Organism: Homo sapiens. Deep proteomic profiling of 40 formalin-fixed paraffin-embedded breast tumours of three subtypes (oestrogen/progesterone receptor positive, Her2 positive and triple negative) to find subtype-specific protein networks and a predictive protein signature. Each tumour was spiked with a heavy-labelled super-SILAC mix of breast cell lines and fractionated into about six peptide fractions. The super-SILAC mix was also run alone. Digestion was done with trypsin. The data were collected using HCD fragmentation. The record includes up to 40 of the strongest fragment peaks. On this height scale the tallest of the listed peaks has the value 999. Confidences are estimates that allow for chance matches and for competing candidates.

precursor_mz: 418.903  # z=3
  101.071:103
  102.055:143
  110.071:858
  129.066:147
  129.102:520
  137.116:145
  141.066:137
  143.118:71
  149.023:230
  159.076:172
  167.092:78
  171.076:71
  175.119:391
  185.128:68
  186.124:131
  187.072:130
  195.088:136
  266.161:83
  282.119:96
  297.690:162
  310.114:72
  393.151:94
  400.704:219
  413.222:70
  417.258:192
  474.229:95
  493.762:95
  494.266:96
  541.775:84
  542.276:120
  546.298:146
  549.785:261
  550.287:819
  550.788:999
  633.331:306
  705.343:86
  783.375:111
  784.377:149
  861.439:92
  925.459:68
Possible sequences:
1. HKKDISENKR	almost certain
Mods: none; Explained intensity: 28%; Organism: Homo sapiens; Neutral mass: 1253.687 Da
Fragment ions: H immonium at 110.071; y1 at 175.119; y5 at 633.331; y3 at 417.258; y4 at 546.298; E immonium at 102.055; y7 at 861.439; b2 at 266.161; precursor-NH3+++ at 413.222